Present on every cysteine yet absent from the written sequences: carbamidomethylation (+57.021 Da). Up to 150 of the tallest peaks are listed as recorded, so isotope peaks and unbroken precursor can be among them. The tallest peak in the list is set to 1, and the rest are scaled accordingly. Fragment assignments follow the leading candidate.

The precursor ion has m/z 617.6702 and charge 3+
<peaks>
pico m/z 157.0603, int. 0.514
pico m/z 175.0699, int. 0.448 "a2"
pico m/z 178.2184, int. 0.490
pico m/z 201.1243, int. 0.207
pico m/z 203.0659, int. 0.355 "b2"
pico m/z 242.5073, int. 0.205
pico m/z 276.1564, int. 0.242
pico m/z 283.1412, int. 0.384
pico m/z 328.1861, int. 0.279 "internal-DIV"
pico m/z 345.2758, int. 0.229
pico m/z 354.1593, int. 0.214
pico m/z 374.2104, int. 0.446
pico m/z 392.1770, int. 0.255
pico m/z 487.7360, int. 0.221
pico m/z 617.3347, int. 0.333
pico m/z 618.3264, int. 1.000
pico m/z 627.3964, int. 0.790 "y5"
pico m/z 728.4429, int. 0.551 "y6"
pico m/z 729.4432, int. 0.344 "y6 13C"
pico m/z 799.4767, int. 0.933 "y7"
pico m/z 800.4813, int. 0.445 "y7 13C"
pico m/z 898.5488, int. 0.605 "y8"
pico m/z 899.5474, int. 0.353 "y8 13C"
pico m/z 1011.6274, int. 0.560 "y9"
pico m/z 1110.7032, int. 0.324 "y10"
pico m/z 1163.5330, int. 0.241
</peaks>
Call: SDFYDIVLVATPLNRK
Estimated confidence: good
Modifications: none
Calculated monoisotopic mass: 1849.9938 Da
Mass error: -2.7 ppm
Share of listed intensity explained: 55%
Species: Homo sapiens
Residues whose order the peaks leave open: S1-D2, F3-I6, P12-K16

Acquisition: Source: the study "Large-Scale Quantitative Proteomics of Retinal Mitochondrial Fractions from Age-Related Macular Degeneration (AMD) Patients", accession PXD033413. The sample material stems from Homo sapiens. The sample: material: retinal pigment epithelium, organelle-enriched fraction; clinical group: no AMD (Minnesota Grading System stage 1). Protease used: trypsin. Instrument: Orbitrap Fusion Lumos.